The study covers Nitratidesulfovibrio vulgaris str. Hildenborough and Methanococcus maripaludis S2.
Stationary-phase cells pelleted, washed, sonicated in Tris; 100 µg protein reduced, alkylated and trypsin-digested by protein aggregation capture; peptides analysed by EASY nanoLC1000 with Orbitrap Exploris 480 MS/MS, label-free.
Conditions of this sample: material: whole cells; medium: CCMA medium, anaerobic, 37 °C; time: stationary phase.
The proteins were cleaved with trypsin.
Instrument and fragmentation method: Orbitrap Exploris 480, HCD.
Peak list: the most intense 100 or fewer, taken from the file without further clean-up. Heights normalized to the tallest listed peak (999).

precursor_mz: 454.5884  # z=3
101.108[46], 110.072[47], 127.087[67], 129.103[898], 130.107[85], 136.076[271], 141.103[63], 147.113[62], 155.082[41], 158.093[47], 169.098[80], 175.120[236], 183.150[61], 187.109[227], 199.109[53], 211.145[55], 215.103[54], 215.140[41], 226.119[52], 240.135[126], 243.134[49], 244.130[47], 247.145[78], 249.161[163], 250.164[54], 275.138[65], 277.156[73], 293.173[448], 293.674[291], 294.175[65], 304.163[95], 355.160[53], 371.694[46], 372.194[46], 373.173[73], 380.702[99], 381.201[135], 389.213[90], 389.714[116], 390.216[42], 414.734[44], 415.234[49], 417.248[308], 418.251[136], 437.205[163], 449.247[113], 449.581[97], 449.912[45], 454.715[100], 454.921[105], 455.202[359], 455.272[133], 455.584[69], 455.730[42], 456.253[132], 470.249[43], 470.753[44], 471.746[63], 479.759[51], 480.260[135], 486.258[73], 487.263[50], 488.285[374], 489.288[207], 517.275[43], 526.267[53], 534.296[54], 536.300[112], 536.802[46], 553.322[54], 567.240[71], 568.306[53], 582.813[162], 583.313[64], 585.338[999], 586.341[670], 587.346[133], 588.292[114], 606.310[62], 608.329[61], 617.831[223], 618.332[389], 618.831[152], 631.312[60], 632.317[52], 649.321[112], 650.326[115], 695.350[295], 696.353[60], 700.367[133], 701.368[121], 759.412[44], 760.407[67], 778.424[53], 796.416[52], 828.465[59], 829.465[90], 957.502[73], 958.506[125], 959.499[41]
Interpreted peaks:
585.338 y5
586.341 y5 M+1
293.173 y5^2
488.285 y4
417.248 y3
293.674 y5^2 M+1
136.076 imm Y
175.120 y1
489.288 y4 M+1
418.251 y3 M+1
587.346 y5 M+2
700.367 y6
701.368 y6 M+1
380.702 b6-NH3^2
304.163 y2
389.213 b6^2
957.502 y8
373.173 int(EKD)
486.258 int(IEKD)
294.175 y5^2 M+2
275.138 b2-NH3
608.329 y10-H2O^2
828.465 y7
534.296 b4
568.306 y5-NH3
355.160 int(EKD-H2O)
487.263 int(IEKD) M+1
158.093 y1-NH3
101.108 a1
470.753 y8-H2O^2 M+1
759.412 b6-H2O
414.734 y7^2
470.249 y8-H2O^2
517.275 b4-NH3
Matches:
1. KYIEKDPALER	0.99
PTMs: none
Chemical formula: C61H100N16O19
Error: +6.1 ppm
Share of listed intensity explained: 44%
Organism: Nitratidesulfovibrio vulgaris
Residues the ladder does not order: K1-I3